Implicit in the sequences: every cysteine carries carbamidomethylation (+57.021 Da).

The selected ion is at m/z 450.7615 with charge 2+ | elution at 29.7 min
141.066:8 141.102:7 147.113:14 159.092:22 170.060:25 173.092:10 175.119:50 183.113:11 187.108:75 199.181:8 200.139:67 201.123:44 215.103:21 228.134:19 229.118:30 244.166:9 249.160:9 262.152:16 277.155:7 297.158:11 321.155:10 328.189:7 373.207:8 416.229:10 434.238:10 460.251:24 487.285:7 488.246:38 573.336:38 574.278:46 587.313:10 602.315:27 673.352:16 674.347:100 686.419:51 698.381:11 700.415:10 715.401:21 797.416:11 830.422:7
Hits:
  DVIINQAK (confidence 98%)
Molecular formula: C39H69N11O13
Theoretical neutral mass: 899.5076 Da
Error: +0.9 ppm
Intensity explained: 37%
Cleavages seen: 4 of 7
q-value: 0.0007
From protein: Echinoderm microtubule-associated protein-like 4 (EML4, A0AAA9S0H3)
Location: 234-241
Species: Bos taurus
Measured neutral mass: 899.508 Da
Order taken from the database: D1-V2, N5-A7
Identified fragments:
141.066 8 ?
141.102 7 ?
147.113 14 y1
159.092 22 ?
170.060 25 ?
173.092 10 ?
175.119 50 ?
183.113 11 ?
187.108 75 a2
199.181 8 ?
200.139 67 y2-H2O
201.123 44 y2-NH3
215.103 21 b2
228.134 19 ?
229.118 30 ?
244.166 9 ?
249.160 9 ?
262.152 16 ?
277.155 7 ?
297.158 11 ?
321.155 10 ?
328.189 7 b3
373.207 8 ?
416.229 10 ?
434.238 10 ?
460.251 24 y4
487.285 7 ?
488.246 38 ?
573.336 38 y5
574.278 46 ?
587.313 10 ?
602.315 27 ?
673.352 16 ?
674.347 100 ?
686.419 51 y6
698.381 11 ?
700.415 10 ?
715.401 21 ?
797.416 11 ?
830.422 7 ?

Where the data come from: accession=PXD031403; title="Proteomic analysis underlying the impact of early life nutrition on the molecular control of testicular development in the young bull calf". Taxonomy: Bos taurus. Sample conditions: material: testes parenchyma. Proteins were digested with trypsin. Acquisition details: instrument Q Exactive, fragmentation HCD.